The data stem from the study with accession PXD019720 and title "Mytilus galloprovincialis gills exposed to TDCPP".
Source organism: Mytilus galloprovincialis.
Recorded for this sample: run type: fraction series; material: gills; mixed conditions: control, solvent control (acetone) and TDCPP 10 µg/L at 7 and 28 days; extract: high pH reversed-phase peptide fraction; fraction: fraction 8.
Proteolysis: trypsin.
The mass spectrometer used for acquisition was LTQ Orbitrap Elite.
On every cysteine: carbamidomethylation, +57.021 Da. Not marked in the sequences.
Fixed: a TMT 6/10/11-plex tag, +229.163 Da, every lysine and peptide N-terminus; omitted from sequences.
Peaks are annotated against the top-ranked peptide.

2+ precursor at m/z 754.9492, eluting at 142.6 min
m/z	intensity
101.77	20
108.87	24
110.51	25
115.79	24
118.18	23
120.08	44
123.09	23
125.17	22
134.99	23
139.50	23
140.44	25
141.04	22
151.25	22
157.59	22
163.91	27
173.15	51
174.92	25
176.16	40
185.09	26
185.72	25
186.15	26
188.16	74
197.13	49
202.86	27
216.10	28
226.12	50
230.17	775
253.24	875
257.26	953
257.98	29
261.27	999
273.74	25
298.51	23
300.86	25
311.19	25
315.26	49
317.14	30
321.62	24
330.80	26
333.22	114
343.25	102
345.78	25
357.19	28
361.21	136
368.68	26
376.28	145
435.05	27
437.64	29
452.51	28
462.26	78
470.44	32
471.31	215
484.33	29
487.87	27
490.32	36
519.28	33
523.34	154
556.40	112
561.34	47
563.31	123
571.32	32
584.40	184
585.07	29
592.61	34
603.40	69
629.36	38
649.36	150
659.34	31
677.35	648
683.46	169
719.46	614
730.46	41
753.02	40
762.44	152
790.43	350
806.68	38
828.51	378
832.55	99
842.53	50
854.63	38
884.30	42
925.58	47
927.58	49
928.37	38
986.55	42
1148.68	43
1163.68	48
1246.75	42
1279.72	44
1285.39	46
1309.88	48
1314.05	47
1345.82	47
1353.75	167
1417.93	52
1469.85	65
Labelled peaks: y1+ +K = 376.28 | y2+ +F = 523.34 | y4+ +PV = 719.46 | y5+ +L = 832.55 | y8+ +TTN = 1148.68 | b1+ +M = 361.21 | b2+ +T = 462.26 | b3+ +T = 563.31 | b4+ +N = 677.35 | b5+ +L = 790.43 | b7+ +PV = 986.55 | b4-H2O+ = 659.34 | a1+ = 333.22 | a4+ = 649.36 | a5+ = 762.44 | int(TTN) = 317.14 | F immonium = 120.08 | tag ion = 230.17
Leading candidate: MTTNLPVFK
Posterior probability: 0.99
Modified residues: only the fixed ones; Precursor mass error: +0.0 ppm; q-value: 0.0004; Organism: Mytilus galloprovincialis